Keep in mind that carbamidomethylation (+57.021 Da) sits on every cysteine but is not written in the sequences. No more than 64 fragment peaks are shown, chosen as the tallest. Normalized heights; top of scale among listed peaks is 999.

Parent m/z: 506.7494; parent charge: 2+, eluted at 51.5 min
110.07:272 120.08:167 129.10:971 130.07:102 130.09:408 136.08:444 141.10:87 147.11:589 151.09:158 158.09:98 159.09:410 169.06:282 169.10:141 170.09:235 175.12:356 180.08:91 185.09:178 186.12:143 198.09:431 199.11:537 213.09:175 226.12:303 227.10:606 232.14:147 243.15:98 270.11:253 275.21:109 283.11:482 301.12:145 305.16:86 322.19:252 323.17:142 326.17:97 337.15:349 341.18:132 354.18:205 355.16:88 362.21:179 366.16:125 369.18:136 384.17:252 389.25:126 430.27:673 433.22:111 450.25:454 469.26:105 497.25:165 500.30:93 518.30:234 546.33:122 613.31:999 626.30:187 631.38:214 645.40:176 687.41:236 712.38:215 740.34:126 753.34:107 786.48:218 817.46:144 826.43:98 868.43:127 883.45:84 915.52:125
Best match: EGNVYQFR, probability 99%
Mods: none
Calculated monoisotopic mass: 1011.4774 Da
Precursor mass error: +6.8 ppm
Intensity explained: 27%
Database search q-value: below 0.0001
From protein: Hemolin (A0A8R2M820)
Position in protein: 4125-4132
Organism: Bombyx mori
Neutral mass: 1011.484 Da
Residues the ladder does not order: none
Peak assignments: 175.12 y1, 322.19 y2, 450.25 y3, 613.31 y4, 712.38 y5, 826.43 y6, 883.45 y7, 301.12 b3, 158.09 y1-NH3, 305.16 y2-NH3, 433.22 y3-NH3, 169.06 b2-H2O, 283.11 b3-H2O, 120.08 imm F, 136.08 imm Y

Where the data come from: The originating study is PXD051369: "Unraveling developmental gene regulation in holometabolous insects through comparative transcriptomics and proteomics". The sample was sourced from Bombyx mori. Conditions of this sample: material: whole animal; time: egg, freshly laid (white); stage: egg. Digestion: trypsin. Fragmentation: HCD; instrument: Orbitrap Exploris 480.